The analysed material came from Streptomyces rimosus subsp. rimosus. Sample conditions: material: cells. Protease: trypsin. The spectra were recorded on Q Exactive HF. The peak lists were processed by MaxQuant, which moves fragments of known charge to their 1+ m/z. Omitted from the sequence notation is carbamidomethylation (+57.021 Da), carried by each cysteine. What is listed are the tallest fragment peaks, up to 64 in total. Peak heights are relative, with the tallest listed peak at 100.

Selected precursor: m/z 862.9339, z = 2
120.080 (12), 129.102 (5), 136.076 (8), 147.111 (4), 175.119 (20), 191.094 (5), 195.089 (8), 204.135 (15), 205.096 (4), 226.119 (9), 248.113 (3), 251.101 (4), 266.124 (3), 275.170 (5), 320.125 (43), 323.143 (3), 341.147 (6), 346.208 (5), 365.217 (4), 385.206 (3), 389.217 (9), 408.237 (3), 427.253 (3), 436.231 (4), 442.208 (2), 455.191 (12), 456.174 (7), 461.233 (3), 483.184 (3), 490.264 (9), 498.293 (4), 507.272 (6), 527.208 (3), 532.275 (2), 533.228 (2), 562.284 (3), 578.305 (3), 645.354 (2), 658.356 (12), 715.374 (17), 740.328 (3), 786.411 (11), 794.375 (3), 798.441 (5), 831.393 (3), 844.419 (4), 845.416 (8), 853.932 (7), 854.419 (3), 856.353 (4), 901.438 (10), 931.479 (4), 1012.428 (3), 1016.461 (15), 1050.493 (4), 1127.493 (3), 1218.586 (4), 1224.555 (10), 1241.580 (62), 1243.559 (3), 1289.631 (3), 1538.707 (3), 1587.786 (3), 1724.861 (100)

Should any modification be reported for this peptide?
No modification to report.

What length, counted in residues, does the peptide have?
The peptide is 19 residues long.

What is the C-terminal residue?
Lysine (K)

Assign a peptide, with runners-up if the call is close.
HGAGLAATDAGQLTDAAGK
P(correct): 0.99

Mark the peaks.
y_1: 147.111
y_2: 204.135
y_3: 275.170
y_4: 346.208
y_5: 461.233
y_6: 562.284
y_10: 931.479
y_13: 1218.586
y_14: 1289.631
y_18: 1587.786
b_2: 195.089
b_3: 266.124
b_4: 323.143
b_5: 436.231
b_6: 507.272
b_7: 578.305
b_9: 794.375
b_12: 1050.493
y_1-H2O: 129.102
y_8-NH3: 786.411
b_3-H2O: 248.113
a_5: 408.237
p-H2O 2+: 853.932
p-NH3 2+: 854.419
p: 1724.861